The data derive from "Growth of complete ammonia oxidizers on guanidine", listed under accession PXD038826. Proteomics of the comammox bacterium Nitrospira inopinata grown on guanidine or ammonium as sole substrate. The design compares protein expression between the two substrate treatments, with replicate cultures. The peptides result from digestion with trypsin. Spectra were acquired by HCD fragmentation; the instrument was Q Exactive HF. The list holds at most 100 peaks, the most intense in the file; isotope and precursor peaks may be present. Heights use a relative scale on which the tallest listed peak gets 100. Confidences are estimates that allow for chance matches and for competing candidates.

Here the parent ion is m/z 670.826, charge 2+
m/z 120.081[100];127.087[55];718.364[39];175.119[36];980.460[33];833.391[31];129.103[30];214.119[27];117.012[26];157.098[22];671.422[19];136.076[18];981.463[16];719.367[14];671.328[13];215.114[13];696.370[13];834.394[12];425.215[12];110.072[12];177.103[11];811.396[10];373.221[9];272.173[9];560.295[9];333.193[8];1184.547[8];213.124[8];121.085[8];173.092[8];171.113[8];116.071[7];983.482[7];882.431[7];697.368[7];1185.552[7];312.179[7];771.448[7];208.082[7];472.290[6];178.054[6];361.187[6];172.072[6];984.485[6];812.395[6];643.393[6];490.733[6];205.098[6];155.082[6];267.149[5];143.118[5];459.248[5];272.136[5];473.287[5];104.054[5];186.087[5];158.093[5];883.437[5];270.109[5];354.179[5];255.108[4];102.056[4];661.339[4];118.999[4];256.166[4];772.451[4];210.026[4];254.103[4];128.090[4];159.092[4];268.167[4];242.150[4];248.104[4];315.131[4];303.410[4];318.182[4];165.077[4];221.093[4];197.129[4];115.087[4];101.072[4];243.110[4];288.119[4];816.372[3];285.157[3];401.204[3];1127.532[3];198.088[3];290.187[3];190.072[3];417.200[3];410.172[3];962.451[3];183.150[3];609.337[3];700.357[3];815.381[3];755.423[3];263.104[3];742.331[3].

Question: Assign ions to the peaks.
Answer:
- y1, 175.119
- y2, 312.179
- y3, 459.248
- y4, 560.295
- y5, 661.339
- y6, 718.364
- y7, 833.391
- y7^2, 417.200
- y8, 980.460
- y8^2, 490.733
- y9, 1127.532
- y10, 1184.547
- b1, 157.098
- b2, 214.119
- b3, 361.187
- y1-17, 158.093
- y6-18, 700.357
- y7-18, 815.381
- y7-17, 816.372
- y8-18, 962.451
- a1, 129.103
- a3, 333.193
- internal GF-28, 177.103
- internal GF, 205.098
- internal FD, 263.104
- internal FFD, 410.172
- H immonium, 110.072
- F immonium, 120.081
- F immonium iso1, 121.085
- y6 iso1, 719.367
- y7 iso1, 834.394
- y8 iso1, 981.463
- y10 iso1, 1185.552

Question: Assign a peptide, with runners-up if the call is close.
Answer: (carb)-LGFFDGTTFHR [90%]

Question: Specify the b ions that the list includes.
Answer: b1, b2 and b3.

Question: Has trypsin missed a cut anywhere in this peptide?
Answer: No.